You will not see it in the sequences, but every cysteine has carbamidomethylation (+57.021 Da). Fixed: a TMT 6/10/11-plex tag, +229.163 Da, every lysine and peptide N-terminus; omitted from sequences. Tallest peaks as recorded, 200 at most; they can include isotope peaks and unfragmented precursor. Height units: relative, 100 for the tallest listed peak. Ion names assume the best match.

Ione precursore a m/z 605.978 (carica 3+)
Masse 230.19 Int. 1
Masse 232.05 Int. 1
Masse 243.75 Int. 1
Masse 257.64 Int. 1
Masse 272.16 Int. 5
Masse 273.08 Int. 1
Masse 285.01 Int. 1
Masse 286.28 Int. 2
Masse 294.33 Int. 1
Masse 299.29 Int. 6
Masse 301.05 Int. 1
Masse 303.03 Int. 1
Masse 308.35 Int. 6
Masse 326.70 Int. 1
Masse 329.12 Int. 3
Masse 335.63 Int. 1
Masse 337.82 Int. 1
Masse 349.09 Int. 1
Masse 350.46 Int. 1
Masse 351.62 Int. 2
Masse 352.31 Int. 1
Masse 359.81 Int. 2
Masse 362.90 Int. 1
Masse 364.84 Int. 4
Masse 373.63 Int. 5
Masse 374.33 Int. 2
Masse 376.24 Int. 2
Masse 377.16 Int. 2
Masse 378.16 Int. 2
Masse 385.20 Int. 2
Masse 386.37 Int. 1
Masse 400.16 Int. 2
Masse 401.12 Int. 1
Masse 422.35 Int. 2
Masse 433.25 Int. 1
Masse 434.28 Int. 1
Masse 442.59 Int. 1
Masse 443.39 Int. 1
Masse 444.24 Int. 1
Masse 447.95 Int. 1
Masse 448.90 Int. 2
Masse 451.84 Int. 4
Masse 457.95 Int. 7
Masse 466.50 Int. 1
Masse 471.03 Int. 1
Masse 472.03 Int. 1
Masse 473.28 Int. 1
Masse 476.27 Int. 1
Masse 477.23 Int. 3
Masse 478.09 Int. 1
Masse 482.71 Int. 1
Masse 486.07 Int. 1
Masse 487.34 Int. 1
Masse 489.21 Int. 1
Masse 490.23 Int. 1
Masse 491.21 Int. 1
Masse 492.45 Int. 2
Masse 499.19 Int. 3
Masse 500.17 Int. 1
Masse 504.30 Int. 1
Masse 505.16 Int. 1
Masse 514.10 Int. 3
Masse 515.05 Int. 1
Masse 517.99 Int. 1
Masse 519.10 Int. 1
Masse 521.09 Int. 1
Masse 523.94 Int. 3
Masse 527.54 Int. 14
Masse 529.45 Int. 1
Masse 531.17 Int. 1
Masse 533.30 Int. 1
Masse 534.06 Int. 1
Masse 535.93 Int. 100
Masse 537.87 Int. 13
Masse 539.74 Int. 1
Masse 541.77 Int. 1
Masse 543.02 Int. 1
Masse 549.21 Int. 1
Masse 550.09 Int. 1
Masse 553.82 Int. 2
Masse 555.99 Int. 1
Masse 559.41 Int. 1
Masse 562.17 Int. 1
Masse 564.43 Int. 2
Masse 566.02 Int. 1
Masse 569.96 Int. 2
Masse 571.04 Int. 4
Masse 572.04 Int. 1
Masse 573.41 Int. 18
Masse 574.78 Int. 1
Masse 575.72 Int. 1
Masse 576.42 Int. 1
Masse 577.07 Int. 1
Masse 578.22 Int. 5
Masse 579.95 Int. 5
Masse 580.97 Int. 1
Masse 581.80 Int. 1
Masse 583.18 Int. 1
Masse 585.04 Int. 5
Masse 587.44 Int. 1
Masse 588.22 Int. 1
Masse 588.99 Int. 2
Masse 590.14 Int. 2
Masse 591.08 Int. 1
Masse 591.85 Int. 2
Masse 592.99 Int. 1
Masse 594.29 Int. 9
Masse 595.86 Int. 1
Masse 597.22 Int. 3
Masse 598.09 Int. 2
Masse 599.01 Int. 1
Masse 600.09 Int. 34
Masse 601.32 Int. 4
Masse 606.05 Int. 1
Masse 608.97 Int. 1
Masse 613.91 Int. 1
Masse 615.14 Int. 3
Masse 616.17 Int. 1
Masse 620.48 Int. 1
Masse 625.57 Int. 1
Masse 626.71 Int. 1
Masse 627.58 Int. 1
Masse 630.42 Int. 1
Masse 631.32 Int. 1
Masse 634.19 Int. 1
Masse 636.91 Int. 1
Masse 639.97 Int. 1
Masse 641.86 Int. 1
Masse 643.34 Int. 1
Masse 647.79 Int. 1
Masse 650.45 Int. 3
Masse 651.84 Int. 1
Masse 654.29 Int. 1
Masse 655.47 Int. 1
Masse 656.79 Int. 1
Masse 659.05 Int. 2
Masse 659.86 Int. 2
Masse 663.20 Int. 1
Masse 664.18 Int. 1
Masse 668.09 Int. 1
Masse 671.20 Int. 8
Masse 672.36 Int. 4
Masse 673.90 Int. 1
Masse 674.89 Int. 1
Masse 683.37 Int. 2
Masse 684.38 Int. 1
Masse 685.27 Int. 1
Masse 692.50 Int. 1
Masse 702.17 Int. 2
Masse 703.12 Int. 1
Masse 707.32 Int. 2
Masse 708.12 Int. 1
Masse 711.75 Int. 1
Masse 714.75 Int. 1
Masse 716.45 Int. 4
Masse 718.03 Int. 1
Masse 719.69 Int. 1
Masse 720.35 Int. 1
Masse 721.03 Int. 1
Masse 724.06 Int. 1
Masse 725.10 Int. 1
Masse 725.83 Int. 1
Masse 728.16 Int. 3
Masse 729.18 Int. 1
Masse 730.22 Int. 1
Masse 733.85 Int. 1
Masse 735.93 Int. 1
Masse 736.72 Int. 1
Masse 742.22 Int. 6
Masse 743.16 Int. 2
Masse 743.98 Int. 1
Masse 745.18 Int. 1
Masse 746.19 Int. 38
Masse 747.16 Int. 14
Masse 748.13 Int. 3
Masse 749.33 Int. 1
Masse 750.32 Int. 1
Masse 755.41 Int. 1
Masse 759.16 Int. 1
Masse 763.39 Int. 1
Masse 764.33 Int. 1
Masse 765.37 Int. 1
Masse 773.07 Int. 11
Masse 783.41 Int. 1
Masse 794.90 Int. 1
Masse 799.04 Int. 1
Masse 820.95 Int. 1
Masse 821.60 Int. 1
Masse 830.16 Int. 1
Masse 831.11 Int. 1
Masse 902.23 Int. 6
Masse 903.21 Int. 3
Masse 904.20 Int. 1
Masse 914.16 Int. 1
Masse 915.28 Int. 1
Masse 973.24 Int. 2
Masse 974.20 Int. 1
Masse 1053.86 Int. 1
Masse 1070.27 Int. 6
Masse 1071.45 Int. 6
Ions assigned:
y3: 385.20
y4: 499.19
y6: 671.20
y7: 742.22
y8: 902.23
y10: 1070.27
y10²⁺: 535.93
b2: 514.10
b3: 615.14
b4: 746.19
b4²⁺: 373.63
b7²⁺: 537.87
b8²⁺: 573.41
b10²⁺: 659.05
b12²⁺: 773.07
y10-NH3²⁺: 527.54
b3-H2O: 597.22
b4-H2O: 728.16
y3+i: 386.37
y4+i: 500.17
b2+i: 515.05
b3+i: 616.17
y6+i: 672.36
b4-H2O+i: 729.18
y7+i: 743.16
b4+i: 747.16
y8+i: 903.21
Assignment: FHTMPACAATNLPR, 0.99
Modifications: only the fixed ones
Share of listed intensity explained: 53%
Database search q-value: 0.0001
Source protein: SEC14-like protein 1 (Sec14l1, A8Y5H7)
Species: Mus musculus
Measured neutral mass: 1814.912 Da
Order taken from the database: F1-H2, P5-A6, A9-T10, P13-R14

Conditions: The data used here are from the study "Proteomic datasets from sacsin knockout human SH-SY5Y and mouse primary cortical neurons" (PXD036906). The specimen is from Mus musculus. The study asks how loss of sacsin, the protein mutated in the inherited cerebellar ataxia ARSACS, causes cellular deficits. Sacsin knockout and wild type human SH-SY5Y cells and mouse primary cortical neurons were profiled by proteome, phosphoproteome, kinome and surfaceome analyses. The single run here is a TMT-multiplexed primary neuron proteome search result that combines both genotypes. Digestion protease: trypsin. The fragments were produced by CID. MS2 resolution: low (0.5 m/z tolerance).